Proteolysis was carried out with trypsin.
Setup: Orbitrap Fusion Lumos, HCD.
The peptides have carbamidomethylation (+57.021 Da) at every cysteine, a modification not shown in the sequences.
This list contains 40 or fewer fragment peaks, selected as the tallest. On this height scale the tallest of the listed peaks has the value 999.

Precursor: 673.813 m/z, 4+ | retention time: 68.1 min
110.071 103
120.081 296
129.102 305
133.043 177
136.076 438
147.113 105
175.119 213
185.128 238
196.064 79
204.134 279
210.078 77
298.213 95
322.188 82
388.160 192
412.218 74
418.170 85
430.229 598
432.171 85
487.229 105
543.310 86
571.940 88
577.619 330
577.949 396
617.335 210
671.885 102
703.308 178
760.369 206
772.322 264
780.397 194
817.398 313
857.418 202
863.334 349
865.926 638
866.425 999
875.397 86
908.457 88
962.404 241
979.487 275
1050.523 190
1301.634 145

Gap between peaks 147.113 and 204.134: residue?
They sit 57.021 apart, and that matches glycine (G) (residue mass 57.021).

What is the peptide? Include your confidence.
{"YSHVSECVPPEKELYNGCLPEGK": "99%"}

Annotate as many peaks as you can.
147.11 y(1) | 204.13 y(2) | 430.23 y(4) | 543.31 y(5) | 760.37 y(7) | 817.40 y(14)^2+ | 865.93 y(15)^2+ | 577.62 y(15)^3+ | 388.16 b(3) | 487.23 b(4) | 703.31 b(6) | 863.33 b(7) | 432.17 b(7)^2+ | 962.40 b(8) | 129.10 y(1)-18 | 412.22 y(4)-18 | 857.42 y(15)-17^2+ | 110.07 H immonium | 133.04 C(cam) immonium | 136.08 Y immonium | 577.95 y(15)^3+ 13C | 866.43 y(15)^2+ 13C
Likely interfering peptide: ALIAAQYSGAQVR, 2+, precursor 674.37. Ions: 175.12 y(1) | 185.13 b(2) | 298.21 b(3) | 617.34 y(6) | 780.40 y(7) | 908.46 y(8)